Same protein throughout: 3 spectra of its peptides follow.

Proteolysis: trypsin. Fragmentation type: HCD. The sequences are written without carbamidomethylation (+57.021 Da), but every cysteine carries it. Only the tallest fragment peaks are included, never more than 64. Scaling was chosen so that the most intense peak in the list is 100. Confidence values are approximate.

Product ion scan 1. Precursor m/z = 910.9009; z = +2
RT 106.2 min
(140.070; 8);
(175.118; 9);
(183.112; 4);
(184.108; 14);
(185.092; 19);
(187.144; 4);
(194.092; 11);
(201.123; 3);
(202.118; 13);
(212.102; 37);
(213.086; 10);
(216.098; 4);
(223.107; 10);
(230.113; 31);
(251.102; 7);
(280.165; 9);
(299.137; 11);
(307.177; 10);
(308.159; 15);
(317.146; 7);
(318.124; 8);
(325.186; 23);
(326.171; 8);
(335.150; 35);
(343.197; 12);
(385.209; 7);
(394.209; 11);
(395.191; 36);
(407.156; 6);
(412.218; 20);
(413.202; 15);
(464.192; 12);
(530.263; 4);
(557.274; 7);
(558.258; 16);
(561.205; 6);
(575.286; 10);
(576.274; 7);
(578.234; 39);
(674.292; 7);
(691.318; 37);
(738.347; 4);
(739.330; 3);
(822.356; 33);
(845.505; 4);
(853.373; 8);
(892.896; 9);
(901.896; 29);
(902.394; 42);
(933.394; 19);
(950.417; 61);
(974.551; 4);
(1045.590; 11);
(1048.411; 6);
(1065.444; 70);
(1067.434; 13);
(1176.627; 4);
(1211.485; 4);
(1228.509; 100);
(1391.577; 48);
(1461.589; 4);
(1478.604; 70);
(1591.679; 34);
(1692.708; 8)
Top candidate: QTLSYYDQMLNECR, probability 0.99
Marked peaks:
* 175.12 = y1+
* 183.11 = internal LS-H2O
* 201.12 = internal LS
* 202.12 = a2+
* 212.10 = b2-H2O+
* 213.09 = b2-NH3+
* 223.11 = internal SY-CO
* 230.11 = b2+
* 251.10 = internal SY
* 318.12 = y2-NH3+
* 325.19 = b3-H2O+
* 326.17 = b3-NH3+
* 335.15 = y2+
* 343.20 = b3+
* 407.16 = internal YDQ
* 412.22 = b4-H2O+
* 413.20 = b4-NH3+
* 464.19 = y3+
* 561.21 = y4-NH3+
* 575.29 = b5-H2O+
* 578.23 = y4+
* 674.29 = y5-NH3+
* 691.32 = y5+
* 738.35 = b6-H2O+
* 739.33 = b6-NH3+
* 822.36 = y6+
* 853.37 = b7-H2O+
* 901.90 = precursor-H2O++
* 902.39 = precursor-NH3++
* 933.39 = y7-NH3+
* 950.42 = y7+
* 1048.41 = y8-NH3+
* 1065.44 = y8+
* 1211.49 = y9-NH3+
* 1228.51 = y9+
* 1391.58 = y10+
* 1461.59 = y11-NH3+
* 1478.60 = y11+
* 1591.68 = y12+
Likely co-fragmented peptide: SQTLDTMAEGSVVTGVVK [z=2] - b2+ 216.10, b3+ 317.15, y9+ 845.51, y10+ 974.55, y11+ 1045.59, y12+ 1176.63

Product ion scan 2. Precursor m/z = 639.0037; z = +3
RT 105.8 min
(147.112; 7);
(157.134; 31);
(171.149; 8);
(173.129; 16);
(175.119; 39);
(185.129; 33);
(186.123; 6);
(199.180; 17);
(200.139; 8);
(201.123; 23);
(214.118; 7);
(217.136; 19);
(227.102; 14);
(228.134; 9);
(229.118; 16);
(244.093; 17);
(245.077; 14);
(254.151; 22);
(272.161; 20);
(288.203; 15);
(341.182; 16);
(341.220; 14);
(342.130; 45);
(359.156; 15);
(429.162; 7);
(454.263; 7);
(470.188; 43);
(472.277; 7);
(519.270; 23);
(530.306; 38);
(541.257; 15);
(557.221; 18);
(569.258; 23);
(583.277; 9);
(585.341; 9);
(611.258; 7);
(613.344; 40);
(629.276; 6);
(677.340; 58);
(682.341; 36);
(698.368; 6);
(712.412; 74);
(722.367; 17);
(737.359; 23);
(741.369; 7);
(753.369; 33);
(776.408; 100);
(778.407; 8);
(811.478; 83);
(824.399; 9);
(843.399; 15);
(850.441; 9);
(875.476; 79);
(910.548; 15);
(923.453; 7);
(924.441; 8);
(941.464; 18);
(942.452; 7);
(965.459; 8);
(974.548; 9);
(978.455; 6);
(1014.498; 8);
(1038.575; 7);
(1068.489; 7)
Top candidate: IASLSPEDQVVVM(ox)QNLR, probability 0.99
Marked peaks:
* 157.13 = a2+
* 175.12 = y1+
* 185.13 = b2+
* 254.15 = b3-H2O+
* 272.16 = b3+
* 288.20 = y2+
* 342.13 = internal PED
* 429.16 = internal SPED
* 454.26 = b5-H2O+
* 470.19 = internal PEDQ
* 472.28 = b5+
* 530.31 = y4+
* 569.26 = internal PEDQV
* 613.34 = y5-CH4SO+
* 677.34 = y5+
* 698.37 = b7+
* 712.41 = y6-CH4SO+
* 722.37 = y12++
* 776.41 = y6+
* 811.48 = y7-CH4SO+
* 875.48 = y7+
* 910.55 = y8-CH4SO+
* 923.45 = b9-H2O+
* 941.46 = b9+
* 974.55 = y8+
Likely co-fragmented peptide: ASVGHDGLIDEAAYSWAR [z=3] - y4+ 519.27, b8+ 737.36, y6+ 753.37, b9+ 850.44

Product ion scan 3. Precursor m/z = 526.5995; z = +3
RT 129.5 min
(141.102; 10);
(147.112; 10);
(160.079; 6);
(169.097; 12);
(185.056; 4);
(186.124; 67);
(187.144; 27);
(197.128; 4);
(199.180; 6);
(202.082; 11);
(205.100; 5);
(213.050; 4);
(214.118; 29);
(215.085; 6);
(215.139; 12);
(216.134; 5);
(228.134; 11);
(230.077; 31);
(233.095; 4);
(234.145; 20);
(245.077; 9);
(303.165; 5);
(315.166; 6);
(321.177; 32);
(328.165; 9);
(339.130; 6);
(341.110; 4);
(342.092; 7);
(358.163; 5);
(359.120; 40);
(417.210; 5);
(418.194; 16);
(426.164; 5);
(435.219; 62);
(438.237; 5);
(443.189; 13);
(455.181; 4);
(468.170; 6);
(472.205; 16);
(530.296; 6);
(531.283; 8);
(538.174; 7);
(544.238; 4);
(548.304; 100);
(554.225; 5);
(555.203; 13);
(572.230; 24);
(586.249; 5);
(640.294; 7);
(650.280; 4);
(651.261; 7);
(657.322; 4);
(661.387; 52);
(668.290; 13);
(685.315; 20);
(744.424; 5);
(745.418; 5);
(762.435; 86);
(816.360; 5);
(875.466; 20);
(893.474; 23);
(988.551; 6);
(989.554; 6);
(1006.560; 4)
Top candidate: NVNDELMTLLNSSK, probability 0.99
Marked peaks:
* 147.11 = y1+
* 186.12 = a2+
* 187.14 = internal TL-CO
* 197.13 = internal TL-H2O
* 202.08 = internal NS
* 205.10 = internal MT-CO
* 214.12 = b2+
* 215.09 = internal MT-H2O
* 215.14 = internal TL
* 216.13 = y2-H2O+
* 228.13 = internal LN
* 230.08 = internal ND
* 233.10 = internal MT
* 234.15 = y2+
* 245.08 = internal DE
* 303.17 = y3-H2O+
* 315.17 = internal LNS
* 321.18 = y3+
* 328.17 = b3+
* 341.11 = internal NDE-H2O
* 358.16 = internal DEL
* 359.12 = internal NDE
* 417.21 = y4-H2O+
* 418.19 = y4-NH3+
* 426.16 = b4-NH3+
* 435.22 = y4+
* 438.24 = y8-H2O++
* 443.19 = b4+
* 472.21 = internal NDEL
* 530.30 = y5-H2O+
* 531.28 = y5-NH3+
* 544.24 = a5+
* 548.30 = y5+
* 554.23 = b5-H2O+
* 555.20 = b5-NH3+
* 572.23 = b5+
* 657.32 = a6+
* 661.39 = y6+
* 668.29 = b6-NH3+
* 685.32 = b6+
* 744.42 = y7-H2O+
* 762.44 = y7+
* 816.36 = b7+
* 875.47 = y8-H2O+
* 893.47 = y8+
* 988.55 = y9-H2O+
* 989.55 = y9-H2O+ isotope
* 1006.56 = y9+

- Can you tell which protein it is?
  Iron-containing redox enzyme family protein (Bd2464, Q6MKD5, Bdellovibrio bacteriovorus).

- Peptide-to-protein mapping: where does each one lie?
  NVNDELMTLLNSSK (6-19), IASLSPEDQVVVMQNLR (174-190), QTLSYYDQMLNECR (191-204).

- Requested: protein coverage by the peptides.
  45 of the 215 residues, or 21%.